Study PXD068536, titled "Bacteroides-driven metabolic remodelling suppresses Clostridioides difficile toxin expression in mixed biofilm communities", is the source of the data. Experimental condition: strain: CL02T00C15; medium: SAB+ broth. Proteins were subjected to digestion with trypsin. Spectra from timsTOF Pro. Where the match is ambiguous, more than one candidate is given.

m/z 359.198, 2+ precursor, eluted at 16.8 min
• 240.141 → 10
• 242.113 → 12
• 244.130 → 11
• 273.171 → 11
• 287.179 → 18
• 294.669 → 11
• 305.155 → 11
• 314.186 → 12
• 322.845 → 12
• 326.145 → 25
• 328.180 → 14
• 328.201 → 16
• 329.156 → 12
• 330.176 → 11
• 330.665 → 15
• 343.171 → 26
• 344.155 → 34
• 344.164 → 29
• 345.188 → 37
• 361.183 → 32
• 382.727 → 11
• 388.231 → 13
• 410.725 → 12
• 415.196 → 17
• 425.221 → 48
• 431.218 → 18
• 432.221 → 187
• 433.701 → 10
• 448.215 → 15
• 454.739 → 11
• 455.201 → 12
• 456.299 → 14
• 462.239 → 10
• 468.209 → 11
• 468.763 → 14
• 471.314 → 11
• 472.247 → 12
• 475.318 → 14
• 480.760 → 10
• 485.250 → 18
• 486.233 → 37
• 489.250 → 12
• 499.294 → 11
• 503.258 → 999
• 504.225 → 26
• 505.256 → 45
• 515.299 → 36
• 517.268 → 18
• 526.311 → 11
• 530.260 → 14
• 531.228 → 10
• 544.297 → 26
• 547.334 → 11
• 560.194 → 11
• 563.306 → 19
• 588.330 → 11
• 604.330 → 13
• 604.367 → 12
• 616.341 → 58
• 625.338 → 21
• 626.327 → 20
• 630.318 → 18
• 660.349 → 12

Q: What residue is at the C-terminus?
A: Arginine, i.e. R.

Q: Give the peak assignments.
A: 361.183 -> y3 +EGR, 432.221 -> y4 +A, 503.258 -> y5 +A, 616.341 -> y6 +I, 343.171 -> y3-H2O, 344.155 -> y3-NH3, 415.196 -> y4-NH3, 485.250 -> y5-H2O, 486.233 -> y5-NH3

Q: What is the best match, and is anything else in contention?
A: TIAAEGR
Confidence: 95%

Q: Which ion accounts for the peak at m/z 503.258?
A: What appears at m/z 503.258 is y5, namely the last 5 residues (AAEGR), charge 1+.

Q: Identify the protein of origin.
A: DUF4847 domain-containing protein (CE91St7_29350, A0A076J6R5), residues 64 to 70.

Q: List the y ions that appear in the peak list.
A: y3, y4, y5 and y6.